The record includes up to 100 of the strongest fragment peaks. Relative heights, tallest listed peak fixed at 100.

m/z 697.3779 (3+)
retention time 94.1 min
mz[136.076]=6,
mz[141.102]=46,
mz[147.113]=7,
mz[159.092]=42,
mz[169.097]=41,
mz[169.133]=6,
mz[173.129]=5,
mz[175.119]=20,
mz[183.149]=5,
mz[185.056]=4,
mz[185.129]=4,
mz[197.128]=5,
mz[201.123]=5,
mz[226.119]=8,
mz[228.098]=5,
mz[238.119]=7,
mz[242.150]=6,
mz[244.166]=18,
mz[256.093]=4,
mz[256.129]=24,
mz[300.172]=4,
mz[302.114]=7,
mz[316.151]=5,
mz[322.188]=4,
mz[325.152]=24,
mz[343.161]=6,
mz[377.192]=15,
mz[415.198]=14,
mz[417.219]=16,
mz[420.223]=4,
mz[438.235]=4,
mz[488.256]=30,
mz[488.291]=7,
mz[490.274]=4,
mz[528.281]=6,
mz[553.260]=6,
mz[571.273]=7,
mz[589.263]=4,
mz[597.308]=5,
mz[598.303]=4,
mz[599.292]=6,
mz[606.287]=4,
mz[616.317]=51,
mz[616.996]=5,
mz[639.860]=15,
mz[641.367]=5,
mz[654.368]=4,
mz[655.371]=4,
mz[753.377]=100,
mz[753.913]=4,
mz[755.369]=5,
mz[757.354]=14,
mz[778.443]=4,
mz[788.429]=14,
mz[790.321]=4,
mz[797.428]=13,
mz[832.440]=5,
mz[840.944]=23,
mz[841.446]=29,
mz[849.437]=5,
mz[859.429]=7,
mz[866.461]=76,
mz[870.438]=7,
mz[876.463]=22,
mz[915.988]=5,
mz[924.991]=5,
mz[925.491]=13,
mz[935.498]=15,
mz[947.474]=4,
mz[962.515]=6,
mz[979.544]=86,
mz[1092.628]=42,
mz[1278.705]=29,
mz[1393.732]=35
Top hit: AGLPASSIDWLLLHQANQR (0.99)
Modified residues: none; Elemental formula: C93H148N28O27; Precursor error: +2.4 ppm; Intensity explained: 80%; Backbone bonds with an ion: 15 of 18; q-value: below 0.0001; Source protein: beta-ketoacyl-[acyl-carrier-protein] synthase III (KK1_035917, A0A151RJB7); Precursor neutral mass: 2089.112 Da; Order not fixed by the main ion series: A1-L3, N17-Q18
Ions assigned: 141.10 PA-CO internal, 159.09 imm. W, 169.10 PA internal, 173.13 SI-CO internal, 175.12 y1, 201.12 SI internal, 238.12 PAS-H2O internal, 242.15 b3, 256.13 PAS internal, 300.17 WL internal, 302.11 DW internal, 316.15 SID internal, 343.16 PASS internal, 377.19 y6(2+), 415.20 IDW internal, 417.22 y3, 488.26 y4, 490.27 y8(2+), 528.28 IDWL internal, 571.27 PASSID internal, 599.29 y5-NH3, 616.32 y5, 617.00 y16(3+), 639.86 y10(2+), 753.38 y6, 753.91 y12(2+), 788.43 y13-H2O(2+), 797.43 y13(2+), 832.44 y14-NH3(2+), 840.94 y14(2+), 841.45 y14(2+)+i, 849.44 y7-NH3, 866.46 y7, 876.46 y15(2+), 915.99 y16-H2O(2+), 924.99 y16(2+), 962.52 y8-NH3, 979.54 y8, 1092.63 y9, 1278.71 y10, 1393.73 y11

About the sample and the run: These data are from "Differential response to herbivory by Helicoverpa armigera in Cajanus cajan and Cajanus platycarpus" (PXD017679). The sample derives from Cajanus cajan. Sample details: material: leaf. Enzymatic digestion was performed using trypsin. Spectrometer: Q Exactive HF.